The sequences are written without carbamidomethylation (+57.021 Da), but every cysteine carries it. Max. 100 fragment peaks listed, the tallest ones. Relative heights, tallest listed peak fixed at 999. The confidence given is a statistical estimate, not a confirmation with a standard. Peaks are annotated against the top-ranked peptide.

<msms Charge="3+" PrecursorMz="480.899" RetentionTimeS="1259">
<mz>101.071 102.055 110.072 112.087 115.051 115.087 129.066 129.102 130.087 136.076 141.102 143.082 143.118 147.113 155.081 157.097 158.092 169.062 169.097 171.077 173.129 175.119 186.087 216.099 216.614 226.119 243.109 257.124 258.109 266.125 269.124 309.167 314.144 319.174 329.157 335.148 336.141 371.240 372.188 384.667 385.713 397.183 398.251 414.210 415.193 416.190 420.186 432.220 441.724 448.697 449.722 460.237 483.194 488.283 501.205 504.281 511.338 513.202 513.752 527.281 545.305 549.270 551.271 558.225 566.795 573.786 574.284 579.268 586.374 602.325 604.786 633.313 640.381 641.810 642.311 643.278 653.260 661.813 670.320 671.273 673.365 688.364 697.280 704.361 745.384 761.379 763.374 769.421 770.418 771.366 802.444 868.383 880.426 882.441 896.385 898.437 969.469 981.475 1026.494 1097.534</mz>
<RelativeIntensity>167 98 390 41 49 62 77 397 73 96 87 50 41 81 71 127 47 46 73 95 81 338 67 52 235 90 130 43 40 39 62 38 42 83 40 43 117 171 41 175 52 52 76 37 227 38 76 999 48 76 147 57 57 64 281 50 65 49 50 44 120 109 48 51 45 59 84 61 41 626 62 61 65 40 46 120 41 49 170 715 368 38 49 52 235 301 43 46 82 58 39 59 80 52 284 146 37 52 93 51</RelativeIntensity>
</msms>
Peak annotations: 175.119 is y1+ +R | 319.174 is y3+ +GS | 432.220 is y4+ +P(ox) | 216.614 is y4++ | 545.305 is y5+ +L | 602.325 is y6+ +G | 673.365 is y7+ +A | 770.418 is y8+ +P | 385.713 is y8++ | 329.157 is b3+ +GDR | 501.205 is b5+ +GD | 671.273 is b7+ +P(ox)G | 336.141 is b7++ | 384.667 is b8++ +P | 420.186 is b9++ +A | 896.385 is b10+ +G | 448.697 is b10++ | 158.092 is y1-NH3+ | 414.210 is y4-H2O+ | 415.193 is y4-NH3+ | 483.194 is b5-H2O+ | 653.260 is b7-H2O+ | 643.278 is a7+ | 101.071 is int AG-CO | 129.066 is int AG | 141.102 is int PA-CO | 143.082 is int P(ox)G-CO | 155.081 is int GP | 169.097 is int PA | 171.077 is int P(ox)G | 226.119 is int GPA | 258.109 is int P(ox)GS | 112.087 is immonium R-NH3
Potential peptides: {"GDRGDP(ox)GPAGLP(ox)GSR": 0.75}
Precursor neutral mass: 1439.675 Da

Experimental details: The analysed material came from Sus scrofa domesticus. Digestion protease: trypsin. Instrument and fragmentation method: Q Exactive HF, HCD.